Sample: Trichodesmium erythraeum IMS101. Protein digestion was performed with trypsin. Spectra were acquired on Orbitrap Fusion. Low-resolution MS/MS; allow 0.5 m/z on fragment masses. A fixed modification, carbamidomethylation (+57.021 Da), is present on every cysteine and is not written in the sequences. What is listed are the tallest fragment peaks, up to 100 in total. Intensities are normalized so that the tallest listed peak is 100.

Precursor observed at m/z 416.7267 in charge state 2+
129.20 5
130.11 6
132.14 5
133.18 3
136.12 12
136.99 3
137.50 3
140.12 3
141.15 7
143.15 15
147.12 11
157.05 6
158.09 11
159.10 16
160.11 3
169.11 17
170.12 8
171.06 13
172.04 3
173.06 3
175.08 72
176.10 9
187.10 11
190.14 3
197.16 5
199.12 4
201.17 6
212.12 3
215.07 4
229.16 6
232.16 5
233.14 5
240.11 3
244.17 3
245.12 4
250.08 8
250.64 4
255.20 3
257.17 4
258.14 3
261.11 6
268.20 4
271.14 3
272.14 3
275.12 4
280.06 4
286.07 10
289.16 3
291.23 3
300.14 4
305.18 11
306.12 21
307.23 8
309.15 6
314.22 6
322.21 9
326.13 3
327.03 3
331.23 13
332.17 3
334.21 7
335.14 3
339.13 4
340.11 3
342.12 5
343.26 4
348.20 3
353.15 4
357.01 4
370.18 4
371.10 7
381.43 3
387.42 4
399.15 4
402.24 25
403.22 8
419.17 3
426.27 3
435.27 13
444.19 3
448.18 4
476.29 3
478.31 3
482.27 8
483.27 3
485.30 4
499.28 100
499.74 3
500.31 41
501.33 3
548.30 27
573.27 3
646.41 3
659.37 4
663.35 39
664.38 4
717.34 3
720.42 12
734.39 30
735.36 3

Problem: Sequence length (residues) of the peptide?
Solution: 7 residues long.

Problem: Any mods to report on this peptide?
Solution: The answer is no.

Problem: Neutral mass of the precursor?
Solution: 831.439 Da, the result of (m/z minus 1.00728) times 2.

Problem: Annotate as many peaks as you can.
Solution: y1-NH3 at 158.09; immonium W at 159.10; y1 at 175.08; y2 at 232.16; y5²⁺ at 250.08; a2 at 306.12; y3 at 331.23; b2 at 334.21; y4 at 402.24; y5 at 499.28

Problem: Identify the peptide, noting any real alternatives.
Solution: FWPAVGR [very high, 99%]

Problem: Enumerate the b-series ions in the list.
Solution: b2.